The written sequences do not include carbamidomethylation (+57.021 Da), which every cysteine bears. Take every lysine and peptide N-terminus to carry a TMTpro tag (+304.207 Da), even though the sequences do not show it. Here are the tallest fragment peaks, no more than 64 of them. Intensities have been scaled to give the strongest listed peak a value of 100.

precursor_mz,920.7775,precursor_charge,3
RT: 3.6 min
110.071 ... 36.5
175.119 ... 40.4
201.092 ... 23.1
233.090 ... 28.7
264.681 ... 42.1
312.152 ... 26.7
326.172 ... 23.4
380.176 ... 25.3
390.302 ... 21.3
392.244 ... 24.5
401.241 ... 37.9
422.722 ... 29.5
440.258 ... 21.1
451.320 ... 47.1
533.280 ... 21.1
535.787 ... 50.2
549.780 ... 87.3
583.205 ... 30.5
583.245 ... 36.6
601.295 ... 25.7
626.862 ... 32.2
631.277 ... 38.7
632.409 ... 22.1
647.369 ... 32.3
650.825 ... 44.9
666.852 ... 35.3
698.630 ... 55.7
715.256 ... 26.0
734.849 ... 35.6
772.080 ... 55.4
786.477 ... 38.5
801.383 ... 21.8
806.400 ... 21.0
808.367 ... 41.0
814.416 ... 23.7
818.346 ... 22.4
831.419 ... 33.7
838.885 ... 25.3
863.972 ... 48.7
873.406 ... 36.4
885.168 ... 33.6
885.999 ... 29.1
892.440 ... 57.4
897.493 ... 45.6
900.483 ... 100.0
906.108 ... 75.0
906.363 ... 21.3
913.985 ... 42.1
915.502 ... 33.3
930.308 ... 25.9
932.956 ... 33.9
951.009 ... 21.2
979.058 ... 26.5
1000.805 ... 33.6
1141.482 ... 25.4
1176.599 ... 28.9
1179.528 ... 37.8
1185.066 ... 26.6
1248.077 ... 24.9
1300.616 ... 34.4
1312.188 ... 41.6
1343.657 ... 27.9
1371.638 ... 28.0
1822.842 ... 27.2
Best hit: QNLEGDHSDAPM(ox)ETETSFK
Estimated confidence: 90%
Other contenders: none in contention
Elemental formula: C104[13C]14H184N26[15N]4O43S; Explained intensity: 21%; Bond coverage: 8 of 18; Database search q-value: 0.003; Source protein: Heat shock 70 kDa protein 4L (HSPA4L, O95757); Position in protein: 501-519; Protein's organism: Homo sapiens; Measured neutral mass: 2759.311 Da
Annotated peaks: {"110.071": "imm(H)", "451.320": "y1", "549.780": "b7^2", "632.409": "a3", "734.849": "b11^2", "786.477": "y4", "808.367": "b12^2", "897.493": "y5-18", "915.502": "y5", "1300.616": "b9", "1343.657": "a10", "1371.638": "b10"}

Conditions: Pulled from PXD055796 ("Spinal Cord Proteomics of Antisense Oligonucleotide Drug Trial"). Species: Homo sapiens. Experimental condition: run type: fraction series; material: spinal cord tissue; extract: high-pH reversed-phase peptide fraction; fraction: 43. Enzyme used for proteolysis: trypsin. How were the spectra acquired? On Orbitrap Astral, using HCD.